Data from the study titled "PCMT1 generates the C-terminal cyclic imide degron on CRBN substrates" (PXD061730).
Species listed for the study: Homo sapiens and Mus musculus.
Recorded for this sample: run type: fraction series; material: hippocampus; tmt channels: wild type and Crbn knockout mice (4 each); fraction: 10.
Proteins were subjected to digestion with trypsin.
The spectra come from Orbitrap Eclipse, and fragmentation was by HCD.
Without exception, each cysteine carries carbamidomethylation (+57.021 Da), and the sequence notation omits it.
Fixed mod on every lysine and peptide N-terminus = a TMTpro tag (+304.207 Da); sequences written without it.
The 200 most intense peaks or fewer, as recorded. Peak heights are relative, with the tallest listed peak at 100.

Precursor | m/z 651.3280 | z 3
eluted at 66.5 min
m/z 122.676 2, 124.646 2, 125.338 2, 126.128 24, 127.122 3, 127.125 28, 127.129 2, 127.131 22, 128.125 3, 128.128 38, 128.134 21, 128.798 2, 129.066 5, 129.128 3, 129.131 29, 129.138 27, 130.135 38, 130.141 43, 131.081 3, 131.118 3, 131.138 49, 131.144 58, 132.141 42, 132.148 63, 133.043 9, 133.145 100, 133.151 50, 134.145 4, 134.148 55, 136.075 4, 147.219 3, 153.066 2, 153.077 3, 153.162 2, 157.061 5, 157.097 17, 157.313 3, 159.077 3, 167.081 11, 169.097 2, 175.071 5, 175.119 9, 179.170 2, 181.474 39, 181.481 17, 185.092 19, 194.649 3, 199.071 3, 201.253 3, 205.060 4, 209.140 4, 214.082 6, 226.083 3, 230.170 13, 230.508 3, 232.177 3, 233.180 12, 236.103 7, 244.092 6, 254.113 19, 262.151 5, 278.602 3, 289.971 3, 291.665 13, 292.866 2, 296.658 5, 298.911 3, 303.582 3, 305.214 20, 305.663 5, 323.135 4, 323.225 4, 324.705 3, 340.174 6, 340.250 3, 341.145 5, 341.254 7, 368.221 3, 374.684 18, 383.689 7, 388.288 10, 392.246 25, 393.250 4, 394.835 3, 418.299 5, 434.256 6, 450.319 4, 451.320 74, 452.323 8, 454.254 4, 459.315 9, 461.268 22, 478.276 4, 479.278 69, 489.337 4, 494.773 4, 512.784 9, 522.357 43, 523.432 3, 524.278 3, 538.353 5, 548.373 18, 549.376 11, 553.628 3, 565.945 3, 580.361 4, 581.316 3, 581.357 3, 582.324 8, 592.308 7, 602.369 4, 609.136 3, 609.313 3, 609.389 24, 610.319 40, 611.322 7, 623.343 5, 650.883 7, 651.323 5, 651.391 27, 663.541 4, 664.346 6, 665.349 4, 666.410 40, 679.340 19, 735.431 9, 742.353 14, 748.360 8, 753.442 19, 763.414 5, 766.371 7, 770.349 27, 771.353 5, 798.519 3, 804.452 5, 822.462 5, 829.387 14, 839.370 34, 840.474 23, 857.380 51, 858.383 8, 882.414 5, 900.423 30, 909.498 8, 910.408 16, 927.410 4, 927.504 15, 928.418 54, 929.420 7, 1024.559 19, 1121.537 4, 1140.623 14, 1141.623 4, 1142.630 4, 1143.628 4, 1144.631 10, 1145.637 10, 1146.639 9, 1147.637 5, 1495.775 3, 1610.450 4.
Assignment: SSMCSAPSSSGSAK
Confidence: 0.99
PTMs: only the fixed ones | Molecular formula: C66[13C]14H136N18[15N]4O29S2 | Calculated monoisotopic mass: 1950.9636 Da | Precursor mass error: -0.7 ppm | Bonds covered: 13 of 13 | Species: Mus musculus | Observed mass: 1950.962 Da
Matched peaks: 126.128 (reporter) | 127.122 (reporter) | 127.125 (reporter) | 127.129 (reporter) | 127.131 (reporter) | 128.125 (reporter) | 128.128 (reporter) | 128.134 (reporter) | 129.128 (reporter) | 129.131 (reporter) | 129.138 (reporter) | 130.135 (reporter) | 130.141 (reporter) | 131.081 (SA-CO internal) | 131.138 (reporter) | 131.144 (reporter) | 132.141 (reporter) | 132.148 (reporter) | 133.043 (imm(C(cam))) | 133.145 (reporter) | 133.151 (reporter) | 134.145 (reporter) | 134.148 (reporter) | 157.061 (SS-H2O internal) | 157.097 (PS-CO internal) | 159.077 (SA internal) | 167.081 (PS-H2O internal) | 169.097 (AP internal) | 175.071 (SS internal) | 185.092 (PS internal) | 305.214 (intact tag) | 324.705 (y4-H2O(2+)) | 368.221 (y5-H2O(2+)) | 392.246 (b1) | 393.250 (b1 M+1) | 451.320 (y1) | 452.323 (y1 M+1) | 461.268 (b2-H2O) | 479.278 (b2) | 512.784 (y8(2+)) | 522.357 (y2) | 582.324 (a3) | 592.308 (b3-H2O) | 609.389 (y3) | 610.319 (b3) | 611.322 (b3 M+1) | 666.410 (y4) | 735.431 (y5-H2O) | 742.353 (a4) | 753.442 (y5) | 770.349 (b4) | 771.353 (b4 M+1) | 822.462 (y6-H2O) | 829.387 (a5) | 839.370 (b5-H2O) | 840.474 (y6) | 857.380 (b5) | 858.383 (b5 M+1) | 900.423 (a6) | 909.498 (y7-H2O) | 910.408 (b6-H2O) | 927.504 (y7) | 928.418 (b6) | 929.420 (b6 M+1) | 1024.559 (y8)